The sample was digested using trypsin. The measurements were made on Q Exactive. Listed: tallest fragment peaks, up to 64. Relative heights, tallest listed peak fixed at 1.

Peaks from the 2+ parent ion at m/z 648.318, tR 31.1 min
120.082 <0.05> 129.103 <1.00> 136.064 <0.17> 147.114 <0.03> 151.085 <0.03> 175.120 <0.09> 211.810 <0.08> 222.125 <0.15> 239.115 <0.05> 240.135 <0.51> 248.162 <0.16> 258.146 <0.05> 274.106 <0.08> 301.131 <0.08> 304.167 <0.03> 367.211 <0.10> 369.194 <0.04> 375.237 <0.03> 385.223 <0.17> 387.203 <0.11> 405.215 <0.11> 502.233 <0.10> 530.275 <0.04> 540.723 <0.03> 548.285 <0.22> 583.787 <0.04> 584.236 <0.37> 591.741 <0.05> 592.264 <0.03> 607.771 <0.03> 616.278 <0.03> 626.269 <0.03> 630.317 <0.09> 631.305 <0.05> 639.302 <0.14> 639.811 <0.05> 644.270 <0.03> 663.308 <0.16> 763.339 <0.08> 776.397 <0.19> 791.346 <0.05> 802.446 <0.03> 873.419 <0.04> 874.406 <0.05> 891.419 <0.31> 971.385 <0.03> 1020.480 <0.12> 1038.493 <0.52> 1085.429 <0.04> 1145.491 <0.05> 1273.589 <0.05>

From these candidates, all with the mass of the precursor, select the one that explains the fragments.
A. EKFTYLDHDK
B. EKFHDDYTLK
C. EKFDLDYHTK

Candidate C, EKFDLDYHTK.

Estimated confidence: firm, 99%
Identified fragments:
- 120.08: imm(F)
- 129.10: y1-H2O+
- 147.11: y1+
- 239.12: internal-HT
- 240.14: b2-H2O+
- 248.16: y2+
- 258.15: b2+
- 301.13: internal-YH
- 367.21: y3-H2O+
- 385.22: y3+
- 387.20: b3-H2O+
- 405.22: b3+
- 502.23: b4-H2O+
- 530.28: y4-H2O+
- 548.29: y4+
- 639.81: parent-NH3++
- 663.31: y5+
- 776.40: y6+
- 873.42: y7-H2O+
- 874.41: y7-NH3+
- 891.42: y7+
- 1020.48: y8-H2O+
- 1038.49: y8+